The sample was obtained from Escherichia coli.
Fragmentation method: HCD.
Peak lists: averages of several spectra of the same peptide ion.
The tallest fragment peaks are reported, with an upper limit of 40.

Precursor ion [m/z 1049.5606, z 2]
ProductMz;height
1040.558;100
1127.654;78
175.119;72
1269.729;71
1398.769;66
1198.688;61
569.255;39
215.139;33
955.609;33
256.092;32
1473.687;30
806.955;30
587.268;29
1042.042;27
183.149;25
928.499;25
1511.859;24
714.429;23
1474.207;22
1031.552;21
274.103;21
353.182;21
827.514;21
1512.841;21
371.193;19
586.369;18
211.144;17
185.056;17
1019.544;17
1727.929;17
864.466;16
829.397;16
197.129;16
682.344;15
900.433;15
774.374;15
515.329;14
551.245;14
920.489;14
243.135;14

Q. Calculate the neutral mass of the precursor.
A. From (m/z − 1.00728) × 2 we get 2097.107 Da.

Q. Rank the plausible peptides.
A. ELQDTLEAAGDKLQANLLR
ID confidence: confident, 99%

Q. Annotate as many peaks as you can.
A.
  175.12 y1
  215.14 a2
  243.14 b2
  353.18 b3-H2O
  371.19 b3
  515.33 y4
  569.26 b5-H2O
  586.37 y5
  587.27 b5
  682.34 b6-H2O
  714.43 y6
  806.96 y15^2+
  827.51 y7
  829.40 b7
  864.47 y16^2+
  900.43 b8
  928.50 y17^2+
  955.61 y8
  1040.56 p-H2O^2+
  1127.65 y10
  1198.69 y11
  1269.73 y12
  1398.77 y13
  1511.86 y14
  1512.84 y14 iso1
  1727.93 y16

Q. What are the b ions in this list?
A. b2, b3, b5, b7 and b8.